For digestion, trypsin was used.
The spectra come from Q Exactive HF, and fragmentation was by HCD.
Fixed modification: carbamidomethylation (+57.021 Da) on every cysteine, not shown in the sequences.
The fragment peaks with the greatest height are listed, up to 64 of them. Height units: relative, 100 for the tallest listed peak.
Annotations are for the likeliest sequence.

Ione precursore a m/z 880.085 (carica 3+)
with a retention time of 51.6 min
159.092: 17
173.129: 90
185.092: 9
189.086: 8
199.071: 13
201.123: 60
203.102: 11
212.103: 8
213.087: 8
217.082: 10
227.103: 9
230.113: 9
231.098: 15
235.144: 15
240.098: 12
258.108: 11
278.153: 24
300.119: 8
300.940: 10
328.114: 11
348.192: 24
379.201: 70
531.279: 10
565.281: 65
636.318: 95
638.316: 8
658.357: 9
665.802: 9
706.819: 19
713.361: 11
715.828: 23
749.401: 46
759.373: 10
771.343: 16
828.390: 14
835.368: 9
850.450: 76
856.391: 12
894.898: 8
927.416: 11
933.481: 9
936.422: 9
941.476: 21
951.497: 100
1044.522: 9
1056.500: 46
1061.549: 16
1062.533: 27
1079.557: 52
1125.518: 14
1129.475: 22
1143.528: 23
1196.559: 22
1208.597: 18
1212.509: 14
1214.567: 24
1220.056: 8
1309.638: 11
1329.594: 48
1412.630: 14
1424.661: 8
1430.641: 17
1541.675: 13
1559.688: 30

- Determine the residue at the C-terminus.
  Lysine, symbol K.

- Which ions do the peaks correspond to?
  278.153 (y2); 379.201 (y3); 565.281 (y4); 636.318 (y5); 749.401 (y6); 850.450 (y7); 951.497 (y8); 1079.557 (y9); 1208.597 (y10); 1309.638 (y11); 1424.661 (y12); 201.123 (b2); 348.192 (b3); 713.361 (b6); 828.390 (b7); 941.476 (b8); 1056.500 (b9); 1143.528 (b10); 1214.567 (b11); 1329.594 (b12); 1430.641 (b13); 715.828 (b13^2); 1559.688 (b14); 894.898 (b16^2); 933.481 (y8-H2O); 1061.549 (y9-H2O); 1062.533 (y9-NH3); 531.279 (y9-H2O^2); 1125.518 (b10-H2O); 1196.559 (b11-H2O); 1412.630 (b13-H2O); 706.819 (b13-H2O^2); 1541.675 (b14-H2O); 771.343 (b14-H2O^2); 835.368 (b15-H2O^2); 936.422 (b17-H2O^2); 173.129 (a2); 185.092 (int(TT-H2O)); 189.086 (int(DT-CO)); 199.071 (int(DT-H2O)); 203.102 (int(TT)); 212.103 (int(QT-H2O)); 213.087 (int(TE-H2O)); 217.082 (int(DT)); 230.113 (int(QT)); 231.098 (int(TE)); 240.098 (int(EQ-H2O)); 258.108 (int(EQ)); 159.092 (imm. W)

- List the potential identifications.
  TVFVEHDLDSADTEQTTIAWTMK - 99%

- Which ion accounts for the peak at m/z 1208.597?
  m/z 1208.597: y10, the last 10 residues (EQTTIAWTMK), charge 1+.

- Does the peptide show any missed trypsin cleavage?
  Missed sites: 0.